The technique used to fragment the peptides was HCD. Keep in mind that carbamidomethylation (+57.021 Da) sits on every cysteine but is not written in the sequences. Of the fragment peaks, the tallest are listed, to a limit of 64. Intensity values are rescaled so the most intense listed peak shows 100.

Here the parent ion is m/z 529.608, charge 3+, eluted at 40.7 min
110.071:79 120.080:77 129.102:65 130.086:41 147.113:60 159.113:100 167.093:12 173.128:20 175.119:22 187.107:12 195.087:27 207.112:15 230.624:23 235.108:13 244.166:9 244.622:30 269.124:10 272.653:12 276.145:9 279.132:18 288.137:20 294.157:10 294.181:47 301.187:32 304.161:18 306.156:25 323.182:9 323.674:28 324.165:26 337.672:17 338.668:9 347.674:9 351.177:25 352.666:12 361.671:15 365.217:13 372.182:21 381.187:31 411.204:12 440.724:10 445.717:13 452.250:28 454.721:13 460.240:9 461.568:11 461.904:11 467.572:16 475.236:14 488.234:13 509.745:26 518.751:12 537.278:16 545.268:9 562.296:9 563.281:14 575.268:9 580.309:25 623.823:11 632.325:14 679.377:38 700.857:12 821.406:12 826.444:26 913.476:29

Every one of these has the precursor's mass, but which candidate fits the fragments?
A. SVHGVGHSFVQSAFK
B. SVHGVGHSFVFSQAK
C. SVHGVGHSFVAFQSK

A, i.e. SVHGVGHSFVQSAFK.

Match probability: 99%
Interpreted peaks: 110.071 [H immonium]; 120.080 [F immonium]; 129.102 [y1-H2O+]; 130.086 [y1-NH3+]; 147.113 [y1+]; 159.113 [a2+]; 167.093 [int. HG-CO]; 187.107 [b2+]; 195.087 [int. HG]; 207.112 [int. SF-CO]; 235.108 [int. SF]; 294.157 [int. VHG]; 294.181 [y2+]; 306.156 [b3-H2O+]; 324.165 [b3+]; 337.672 [b7++]; 351.177 [int. HGVG]; 365.217 [y3+]; 372.182 [b8-H2O++]; 381.187 [b4+]; 445.717 [b9-H2O++]; 452.250 [y4+]; 454.721 [b9++]; 467.572 [y13+++]; 537.278 [b6+]; 562.296 [y5-H2O+]; 563.281 [y5-NH3+]; 580.309 [y5+]; 632.325 [y12++]; 679.377 [y6+]; 700.857 [y13++]; 826.444 [y7+]; 913.476 [y8+]